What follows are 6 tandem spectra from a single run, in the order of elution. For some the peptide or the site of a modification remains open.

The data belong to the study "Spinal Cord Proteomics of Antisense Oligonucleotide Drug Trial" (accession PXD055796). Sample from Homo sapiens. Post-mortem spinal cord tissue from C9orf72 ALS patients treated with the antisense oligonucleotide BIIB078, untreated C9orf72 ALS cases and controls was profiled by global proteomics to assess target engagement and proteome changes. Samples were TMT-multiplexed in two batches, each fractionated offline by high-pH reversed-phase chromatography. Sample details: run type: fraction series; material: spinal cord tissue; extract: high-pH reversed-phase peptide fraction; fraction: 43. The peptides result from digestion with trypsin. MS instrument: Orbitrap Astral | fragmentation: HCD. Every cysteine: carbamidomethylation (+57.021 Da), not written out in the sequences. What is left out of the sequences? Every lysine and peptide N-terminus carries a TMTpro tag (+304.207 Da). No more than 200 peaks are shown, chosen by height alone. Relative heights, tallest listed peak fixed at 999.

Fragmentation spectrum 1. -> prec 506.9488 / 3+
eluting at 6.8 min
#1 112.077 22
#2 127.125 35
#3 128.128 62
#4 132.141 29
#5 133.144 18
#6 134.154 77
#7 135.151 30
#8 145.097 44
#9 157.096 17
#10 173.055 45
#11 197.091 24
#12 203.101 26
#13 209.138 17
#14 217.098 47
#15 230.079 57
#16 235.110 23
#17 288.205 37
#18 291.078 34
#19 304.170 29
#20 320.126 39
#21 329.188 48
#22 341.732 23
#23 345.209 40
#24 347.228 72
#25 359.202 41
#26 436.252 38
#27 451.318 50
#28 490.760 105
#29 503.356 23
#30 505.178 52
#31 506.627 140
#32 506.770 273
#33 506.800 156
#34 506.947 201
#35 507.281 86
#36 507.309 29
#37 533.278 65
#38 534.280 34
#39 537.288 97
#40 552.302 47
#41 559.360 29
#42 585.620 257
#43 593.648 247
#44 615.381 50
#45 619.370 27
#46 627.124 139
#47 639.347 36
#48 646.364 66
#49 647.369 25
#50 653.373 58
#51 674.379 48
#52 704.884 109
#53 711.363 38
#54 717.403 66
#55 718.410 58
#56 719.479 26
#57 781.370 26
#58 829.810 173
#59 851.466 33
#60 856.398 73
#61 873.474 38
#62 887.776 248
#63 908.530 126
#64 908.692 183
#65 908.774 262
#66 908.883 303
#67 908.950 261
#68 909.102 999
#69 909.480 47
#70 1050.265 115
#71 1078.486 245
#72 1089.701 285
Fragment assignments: nothing assigned
Best hit: none found
Some peaks fit a peptide that may have been co-isolated: DNLAQDLATVR [z=3] - 534.280 = b2, 559.360 = y5, 647.369 = b3, 674.379 = y6, 718.410 = b4, 873.474 = y8

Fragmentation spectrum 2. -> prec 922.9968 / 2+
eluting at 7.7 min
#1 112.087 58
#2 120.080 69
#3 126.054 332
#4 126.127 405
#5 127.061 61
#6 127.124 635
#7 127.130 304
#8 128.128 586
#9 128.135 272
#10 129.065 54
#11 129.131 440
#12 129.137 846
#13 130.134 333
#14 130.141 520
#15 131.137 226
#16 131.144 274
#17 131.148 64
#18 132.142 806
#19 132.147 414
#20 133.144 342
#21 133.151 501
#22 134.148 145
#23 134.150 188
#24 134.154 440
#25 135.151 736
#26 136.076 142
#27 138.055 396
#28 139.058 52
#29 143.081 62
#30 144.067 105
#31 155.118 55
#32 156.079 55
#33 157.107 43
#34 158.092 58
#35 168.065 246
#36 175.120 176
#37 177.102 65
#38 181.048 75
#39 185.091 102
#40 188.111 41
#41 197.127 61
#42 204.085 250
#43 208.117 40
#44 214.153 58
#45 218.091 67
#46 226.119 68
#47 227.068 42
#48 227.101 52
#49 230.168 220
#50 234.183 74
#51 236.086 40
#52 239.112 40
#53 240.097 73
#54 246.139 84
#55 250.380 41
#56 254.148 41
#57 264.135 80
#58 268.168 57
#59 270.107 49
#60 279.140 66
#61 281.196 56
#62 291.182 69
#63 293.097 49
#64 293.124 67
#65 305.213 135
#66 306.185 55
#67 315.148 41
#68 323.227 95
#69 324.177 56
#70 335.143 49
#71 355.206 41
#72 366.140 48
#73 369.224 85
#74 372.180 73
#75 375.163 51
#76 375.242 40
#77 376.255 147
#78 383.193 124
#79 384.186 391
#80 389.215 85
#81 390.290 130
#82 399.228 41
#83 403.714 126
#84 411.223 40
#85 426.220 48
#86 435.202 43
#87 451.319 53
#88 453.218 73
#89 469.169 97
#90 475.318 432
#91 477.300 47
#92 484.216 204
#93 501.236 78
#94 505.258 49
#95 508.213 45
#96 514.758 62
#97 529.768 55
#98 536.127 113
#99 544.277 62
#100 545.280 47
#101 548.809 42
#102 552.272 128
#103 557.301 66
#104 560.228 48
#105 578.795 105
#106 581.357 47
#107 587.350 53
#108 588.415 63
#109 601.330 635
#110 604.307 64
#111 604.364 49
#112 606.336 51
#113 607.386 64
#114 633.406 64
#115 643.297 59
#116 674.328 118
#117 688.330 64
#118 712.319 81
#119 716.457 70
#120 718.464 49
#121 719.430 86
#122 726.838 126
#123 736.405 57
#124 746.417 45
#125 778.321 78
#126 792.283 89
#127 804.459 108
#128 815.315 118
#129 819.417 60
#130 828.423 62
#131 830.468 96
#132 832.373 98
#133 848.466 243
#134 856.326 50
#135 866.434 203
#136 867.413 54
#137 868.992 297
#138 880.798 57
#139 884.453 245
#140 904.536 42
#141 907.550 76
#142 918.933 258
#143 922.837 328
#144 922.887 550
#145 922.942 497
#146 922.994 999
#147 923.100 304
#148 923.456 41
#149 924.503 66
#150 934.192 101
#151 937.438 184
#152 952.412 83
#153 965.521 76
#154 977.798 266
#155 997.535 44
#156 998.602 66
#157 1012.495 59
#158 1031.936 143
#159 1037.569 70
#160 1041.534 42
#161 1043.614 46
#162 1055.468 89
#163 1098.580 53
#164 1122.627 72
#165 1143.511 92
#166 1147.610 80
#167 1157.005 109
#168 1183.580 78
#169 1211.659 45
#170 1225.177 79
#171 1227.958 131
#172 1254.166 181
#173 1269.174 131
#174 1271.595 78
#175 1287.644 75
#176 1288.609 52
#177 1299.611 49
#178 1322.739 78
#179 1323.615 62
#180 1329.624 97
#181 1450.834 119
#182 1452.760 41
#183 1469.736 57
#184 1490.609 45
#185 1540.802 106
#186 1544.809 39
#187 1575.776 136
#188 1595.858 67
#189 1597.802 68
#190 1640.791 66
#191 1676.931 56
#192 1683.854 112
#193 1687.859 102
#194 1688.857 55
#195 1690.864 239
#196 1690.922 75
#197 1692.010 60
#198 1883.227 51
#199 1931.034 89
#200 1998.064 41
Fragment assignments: 112.087 = imm R-NH3, 126.127 = reporter ion, 127.124 = reporter ion, 127.130 = reporter ion, 128.128 = reporter ion, 128.135 = reporter ion, 129.131 = reporter ion, 129.137 = reporter ion, 130.134 = reporter ion, 130.141 = reporter ion, 131.137 = reporter ion, 131.144 = reporter ion, 131.148 = reporter ion, 132.142 = reporter ion, 132.147 = reporter ion, 133.144 = reporter ion, 133.151 = reporter ion, 134.148 = reporter ion, 134.150 = reporter ion, 134.154 = reporter ion, 135.151 = reporter ion, 158.092 = y1-NH3, 175.120 = y1, 376.255 = b1, 384.186 = y3-NH3, 477.300 = a2, 601.330 = y5, 606.336 = y11++, 830.468 = b5-H2O, 848.466 = b5, 866.434 = y8-H2O, 867.413 = y8-NH3, 884.453 = y8, 997.535 = y9, 1098.580 = y10, 1211.659 = y11, 1469.736 = y13
Best hit: AEEITIPADVTPER - very low, 30%

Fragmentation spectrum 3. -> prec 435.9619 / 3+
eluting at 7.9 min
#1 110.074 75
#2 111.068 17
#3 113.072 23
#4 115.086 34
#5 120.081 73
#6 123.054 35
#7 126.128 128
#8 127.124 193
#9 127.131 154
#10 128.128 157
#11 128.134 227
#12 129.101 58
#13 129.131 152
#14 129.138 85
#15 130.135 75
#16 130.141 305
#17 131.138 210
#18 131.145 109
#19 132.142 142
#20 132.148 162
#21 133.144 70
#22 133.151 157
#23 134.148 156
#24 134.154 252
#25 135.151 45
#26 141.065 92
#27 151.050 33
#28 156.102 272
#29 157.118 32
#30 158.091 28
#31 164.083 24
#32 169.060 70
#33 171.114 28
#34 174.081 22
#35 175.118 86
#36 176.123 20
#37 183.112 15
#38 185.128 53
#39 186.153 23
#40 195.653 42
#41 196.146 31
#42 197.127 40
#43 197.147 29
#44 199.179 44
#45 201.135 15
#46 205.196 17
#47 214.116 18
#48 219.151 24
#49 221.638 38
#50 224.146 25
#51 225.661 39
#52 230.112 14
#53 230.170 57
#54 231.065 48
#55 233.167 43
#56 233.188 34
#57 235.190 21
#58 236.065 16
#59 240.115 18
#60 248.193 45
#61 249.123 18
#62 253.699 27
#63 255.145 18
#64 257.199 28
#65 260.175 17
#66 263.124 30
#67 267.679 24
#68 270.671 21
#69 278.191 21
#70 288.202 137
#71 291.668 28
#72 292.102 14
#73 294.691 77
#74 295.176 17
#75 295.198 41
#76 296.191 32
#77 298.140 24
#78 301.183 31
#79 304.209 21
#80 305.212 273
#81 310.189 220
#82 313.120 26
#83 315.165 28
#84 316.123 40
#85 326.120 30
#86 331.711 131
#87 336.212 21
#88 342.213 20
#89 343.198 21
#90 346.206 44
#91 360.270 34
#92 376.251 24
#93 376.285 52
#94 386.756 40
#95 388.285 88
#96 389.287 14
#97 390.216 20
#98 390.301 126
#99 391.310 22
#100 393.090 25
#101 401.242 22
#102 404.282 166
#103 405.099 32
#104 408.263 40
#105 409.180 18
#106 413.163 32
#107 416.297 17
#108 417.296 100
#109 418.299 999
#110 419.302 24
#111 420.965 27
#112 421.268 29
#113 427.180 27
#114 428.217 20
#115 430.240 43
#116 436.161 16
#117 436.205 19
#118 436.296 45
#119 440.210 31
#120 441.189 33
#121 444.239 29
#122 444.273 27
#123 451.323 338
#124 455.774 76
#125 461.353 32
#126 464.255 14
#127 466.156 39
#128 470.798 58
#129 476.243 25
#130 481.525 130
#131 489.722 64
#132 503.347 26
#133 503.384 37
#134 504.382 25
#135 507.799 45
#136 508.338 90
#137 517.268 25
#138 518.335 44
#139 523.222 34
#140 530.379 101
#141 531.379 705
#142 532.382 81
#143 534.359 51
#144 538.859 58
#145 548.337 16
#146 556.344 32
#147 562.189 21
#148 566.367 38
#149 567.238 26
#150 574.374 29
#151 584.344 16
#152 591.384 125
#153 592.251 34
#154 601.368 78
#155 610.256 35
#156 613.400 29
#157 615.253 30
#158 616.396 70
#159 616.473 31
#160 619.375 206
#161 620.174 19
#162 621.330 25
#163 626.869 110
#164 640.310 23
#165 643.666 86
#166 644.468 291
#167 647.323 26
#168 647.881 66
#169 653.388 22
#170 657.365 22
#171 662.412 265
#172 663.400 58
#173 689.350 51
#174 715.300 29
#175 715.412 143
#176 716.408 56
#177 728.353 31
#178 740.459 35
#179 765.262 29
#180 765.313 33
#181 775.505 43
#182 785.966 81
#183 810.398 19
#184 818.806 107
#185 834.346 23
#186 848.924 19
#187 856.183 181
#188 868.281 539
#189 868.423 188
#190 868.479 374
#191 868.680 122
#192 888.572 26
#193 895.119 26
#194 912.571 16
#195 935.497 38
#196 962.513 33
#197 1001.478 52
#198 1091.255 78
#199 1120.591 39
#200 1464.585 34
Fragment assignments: nothing assigned
Best hit: none found

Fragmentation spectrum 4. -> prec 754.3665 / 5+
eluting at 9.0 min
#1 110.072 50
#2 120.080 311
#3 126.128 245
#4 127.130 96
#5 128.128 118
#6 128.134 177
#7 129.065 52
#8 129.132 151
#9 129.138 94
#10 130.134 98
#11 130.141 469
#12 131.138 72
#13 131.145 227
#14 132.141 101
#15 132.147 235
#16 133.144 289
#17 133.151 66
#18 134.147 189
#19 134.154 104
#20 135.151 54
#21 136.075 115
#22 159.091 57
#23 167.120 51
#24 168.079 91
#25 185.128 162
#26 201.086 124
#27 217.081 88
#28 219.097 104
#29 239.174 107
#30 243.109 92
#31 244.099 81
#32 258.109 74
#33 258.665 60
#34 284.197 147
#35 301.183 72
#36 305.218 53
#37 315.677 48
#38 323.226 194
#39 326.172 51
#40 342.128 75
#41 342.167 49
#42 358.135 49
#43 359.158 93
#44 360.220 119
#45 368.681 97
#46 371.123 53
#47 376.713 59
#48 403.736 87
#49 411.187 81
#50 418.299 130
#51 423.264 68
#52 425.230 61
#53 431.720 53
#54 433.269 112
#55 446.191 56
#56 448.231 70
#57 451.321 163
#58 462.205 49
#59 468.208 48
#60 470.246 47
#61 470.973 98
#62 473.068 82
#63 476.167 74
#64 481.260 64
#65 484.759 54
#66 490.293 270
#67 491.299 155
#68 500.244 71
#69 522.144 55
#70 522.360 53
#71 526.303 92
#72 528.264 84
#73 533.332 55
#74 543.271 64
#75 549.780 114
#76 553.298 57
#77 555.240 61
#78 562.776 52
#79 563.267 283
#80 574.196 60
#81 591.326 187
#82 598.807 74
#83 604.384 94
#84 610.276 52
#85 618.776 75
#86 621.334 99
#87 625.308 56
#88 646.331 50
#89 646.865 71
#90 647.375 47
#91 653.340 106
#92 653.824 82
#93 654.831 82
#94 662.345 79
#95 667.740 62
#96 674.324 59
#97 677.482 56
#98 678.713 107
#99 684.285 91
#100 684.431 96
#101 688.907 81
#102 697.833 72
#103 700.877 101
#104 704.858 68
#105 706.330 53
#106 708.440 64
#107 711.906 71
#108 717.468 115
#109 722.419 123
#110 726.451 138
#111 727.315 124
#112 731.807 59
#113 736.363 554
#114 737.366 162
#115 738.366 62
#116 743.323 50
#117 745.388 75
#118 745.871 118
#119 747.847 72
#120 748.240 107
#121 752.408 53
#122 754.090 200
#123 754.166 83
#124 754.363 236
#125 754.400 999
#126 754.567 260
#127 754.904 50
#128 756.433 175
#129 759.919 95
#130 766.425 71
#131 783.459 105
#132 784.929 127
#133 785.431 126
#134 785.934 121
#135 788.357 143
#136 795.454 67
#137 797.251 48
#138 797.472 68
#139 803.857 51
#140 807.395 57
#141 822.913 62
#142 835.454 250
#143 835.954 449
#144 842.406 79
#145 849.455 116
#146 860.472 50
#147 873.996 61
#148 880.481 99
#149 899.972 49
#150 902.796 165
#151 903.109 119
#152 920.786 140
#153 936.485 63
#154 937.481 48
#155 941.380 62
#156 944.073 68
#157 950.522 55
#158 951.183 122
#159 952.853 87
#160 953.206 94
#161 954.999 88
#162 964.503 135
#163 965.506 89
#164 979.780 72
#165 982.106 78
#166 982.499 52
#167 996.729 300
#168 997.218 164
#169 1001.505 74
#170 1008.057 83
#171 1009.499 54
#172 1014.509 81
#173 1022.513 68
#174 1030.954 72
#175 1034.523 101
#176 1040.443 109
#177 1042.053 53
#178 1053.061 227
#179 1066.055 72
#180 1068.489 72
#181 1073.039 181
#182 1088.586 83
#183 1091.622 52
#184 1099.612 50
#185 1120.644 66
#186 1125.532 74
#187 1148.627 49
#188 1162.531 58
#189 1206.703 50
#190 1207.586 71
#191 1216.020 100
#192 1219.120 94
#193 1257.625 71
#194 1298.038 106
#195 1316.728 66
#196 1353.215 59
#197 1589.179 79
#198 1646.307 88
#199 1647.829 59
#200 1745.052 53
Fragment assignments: nothing assigned
Best hit: none found

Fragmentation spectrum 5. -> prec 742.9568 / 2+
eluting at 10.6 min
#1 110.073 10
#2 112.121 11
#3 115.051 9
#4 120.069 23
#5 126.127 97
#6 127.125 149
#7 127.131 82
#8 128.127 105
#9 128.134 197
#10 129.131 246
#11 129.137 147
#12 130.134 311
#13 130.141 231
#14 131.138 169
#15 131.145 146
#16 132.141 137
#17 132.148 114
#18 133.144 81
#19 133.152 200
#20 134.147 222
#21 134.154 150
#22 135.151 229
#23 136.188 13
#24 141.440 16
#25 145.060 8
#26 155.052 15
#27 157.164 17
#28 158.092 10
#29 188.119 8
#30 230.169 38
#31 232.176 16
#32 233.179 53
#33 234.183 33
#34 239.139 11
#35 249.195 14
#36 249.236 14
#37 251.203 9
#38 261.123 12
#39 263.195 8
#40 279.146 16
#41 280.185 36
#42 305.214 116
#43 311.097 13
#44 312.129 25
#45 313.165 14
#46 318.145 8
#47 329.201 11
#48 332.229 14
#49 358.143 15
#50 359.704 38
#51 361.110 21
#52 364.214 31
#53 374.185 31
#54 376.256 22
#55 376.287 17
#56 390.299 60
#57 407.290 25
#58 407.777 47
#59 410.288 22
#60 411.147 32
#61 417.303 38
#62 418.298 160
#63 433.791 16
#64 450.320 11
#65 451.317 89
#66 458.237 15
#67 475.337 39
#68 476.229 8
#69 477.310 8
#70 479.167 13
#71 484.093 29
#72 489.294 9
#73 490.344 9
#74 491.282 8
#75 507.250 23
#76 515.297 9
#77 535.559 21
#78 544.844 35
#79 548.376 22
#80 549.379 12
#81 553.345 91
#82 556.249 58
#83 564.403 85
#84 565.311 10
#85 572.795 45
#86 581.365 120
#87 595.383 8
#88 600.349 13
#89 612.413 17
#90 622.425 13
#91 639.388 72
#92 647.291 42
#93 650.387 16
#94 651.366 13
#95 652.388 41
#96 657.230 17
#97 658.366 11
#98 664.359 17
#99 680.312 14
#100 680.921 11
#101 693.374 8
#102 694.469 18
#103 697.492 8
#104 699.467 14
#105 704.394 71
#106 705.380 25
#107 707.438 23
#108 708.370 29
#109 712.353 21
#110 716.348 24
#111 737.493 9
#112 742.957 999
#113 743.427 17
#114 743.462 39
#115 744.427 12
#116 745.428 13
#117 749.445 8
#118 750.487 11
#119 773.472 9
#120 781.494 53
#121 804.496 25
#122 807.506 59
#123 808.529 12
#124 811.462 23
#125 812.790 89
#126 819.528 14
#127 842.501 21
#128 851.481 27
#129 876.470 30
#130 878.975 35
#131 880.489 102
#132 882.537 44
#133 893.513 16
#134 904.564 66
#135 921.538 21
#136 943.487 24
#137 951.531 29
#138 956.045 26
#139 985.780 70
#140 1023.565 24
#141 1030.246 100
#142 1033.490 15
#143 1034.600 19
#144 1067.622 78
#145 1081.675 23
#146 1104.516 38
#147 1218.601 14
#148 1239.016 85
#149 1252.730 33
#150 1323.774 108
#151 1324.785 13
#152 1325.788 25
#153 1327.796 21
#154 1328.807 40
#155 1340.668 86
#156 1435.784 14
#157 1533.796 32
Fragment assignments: 126.127 = reporter ion, 127.125 = reporter ion, 127.131 = reporter ion, 128.127 = reporter ion, 128.134 = reporter ion, 129.131 = reporter ion, 129.137 = reporter ion, 130.134 = reporter ion, 130.141 = reporter ion, 131.138 = reporter ion, 131.145 = reporter ion, 132.141 = reporter ion, 132.148 = reporter ion, 133.144 = reporter ion, 133.152 = reporter ion, 134.147 = reporter ion, 134.154 = reporter ion, 135.151 = reporter ion, 305.214 = tag ion, 390.299 = a1, 418.298 = b1, 451.317 = y1, 564.403 = y2, 581.365 = b2, 742.957 = prec++, 743.462 = prec++ isotope, 750.487 = y3, 807.506 = y4, 904.564 = y5, 1034.600 = b6, 1067.622 = y6
Best hit: IYPGWLK - medium, 70%

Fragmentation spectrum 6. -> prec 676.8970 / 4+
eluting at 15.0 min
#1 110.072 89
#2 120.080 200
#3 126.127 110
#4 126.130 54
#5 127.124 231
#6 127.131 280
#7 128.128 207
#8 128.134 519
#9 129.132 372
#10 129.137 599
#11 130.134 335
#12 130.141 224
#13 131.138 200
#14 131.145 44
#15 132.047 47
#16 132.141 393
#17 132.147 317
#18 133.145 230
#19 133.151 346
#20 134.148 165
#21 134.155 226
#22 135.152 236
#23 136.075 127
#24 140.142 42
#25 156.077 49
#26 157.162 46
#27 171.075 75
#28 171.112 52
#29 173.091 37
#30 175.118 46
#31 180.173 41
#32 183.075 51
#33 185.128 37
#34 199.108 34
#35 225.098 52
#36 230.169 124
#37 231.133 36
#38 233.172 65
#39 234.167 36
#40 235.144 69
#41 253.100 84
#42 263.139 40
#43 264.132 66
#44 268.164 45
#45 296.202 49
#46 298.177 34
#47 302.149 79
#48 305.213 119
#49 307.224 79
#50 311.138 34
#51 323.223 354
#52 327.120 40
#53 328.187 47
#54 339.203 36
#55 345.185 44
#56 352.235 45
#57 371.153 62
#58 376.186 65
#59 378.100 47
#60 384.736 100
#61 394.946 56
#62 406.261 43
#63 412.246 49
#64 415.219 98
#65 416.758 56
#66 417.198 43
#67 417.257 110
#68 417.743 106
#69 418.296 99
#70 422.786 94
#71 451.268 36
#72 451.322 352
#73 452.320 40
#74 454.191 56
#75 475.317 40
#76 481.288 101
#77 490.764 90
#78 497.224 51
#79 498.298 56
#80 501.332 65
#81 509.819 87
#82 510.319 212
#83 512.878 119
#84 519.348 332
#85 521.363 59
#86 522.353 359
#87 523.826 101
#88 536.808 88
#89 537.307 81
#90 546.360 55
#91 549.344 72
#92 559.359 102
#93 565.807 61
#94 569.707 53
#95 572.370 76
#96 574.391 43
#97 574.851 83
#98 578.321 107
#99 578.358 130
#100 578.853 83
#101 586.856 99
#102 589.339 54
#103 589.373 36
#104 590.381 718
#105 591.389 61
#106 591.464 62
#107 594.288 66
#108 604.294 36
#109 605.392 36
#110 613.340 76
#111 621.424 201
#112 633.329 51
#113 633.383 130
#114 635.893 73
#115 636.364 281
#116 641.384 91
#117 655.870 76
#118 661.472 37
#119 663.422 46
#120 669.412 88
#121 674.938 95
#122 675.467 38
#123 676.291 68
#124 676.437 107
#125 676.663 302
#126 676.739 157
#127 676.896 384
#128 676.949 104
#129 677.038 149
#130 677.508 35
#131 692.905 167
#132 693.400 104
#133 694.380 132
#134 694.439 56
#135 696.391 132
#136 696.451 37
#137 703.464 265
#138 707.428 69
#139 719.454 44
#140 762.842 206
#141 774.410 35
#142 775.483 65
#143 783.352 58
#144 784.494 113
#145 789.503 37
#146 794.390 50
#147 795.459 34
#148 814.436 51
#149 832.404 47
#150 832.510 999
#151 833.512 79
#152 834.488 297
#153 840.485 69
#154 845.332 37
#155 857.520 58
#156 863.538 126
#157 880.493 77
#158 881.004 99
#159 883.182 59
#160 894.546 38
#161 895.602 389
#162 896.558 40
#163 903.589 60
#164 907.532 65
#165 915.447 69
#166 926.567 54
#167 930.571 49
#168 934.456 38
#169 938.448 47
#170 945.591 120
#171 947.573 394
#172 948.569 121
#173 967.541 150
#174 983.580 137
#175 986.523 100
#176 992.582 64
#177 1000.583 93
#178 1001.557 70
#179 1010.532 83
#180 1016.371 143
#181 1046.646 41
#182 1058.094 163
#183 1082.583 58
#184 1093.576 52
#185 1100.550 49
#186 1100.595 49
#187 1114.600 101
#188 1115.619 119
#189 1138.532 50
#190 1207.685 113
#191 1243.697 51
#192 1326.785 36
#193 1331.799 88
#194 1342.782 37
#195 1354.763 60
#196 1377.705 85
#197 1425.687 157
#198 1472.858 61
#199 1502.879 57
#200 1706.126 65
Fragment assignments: nothing assigned
Best hit: no reliable match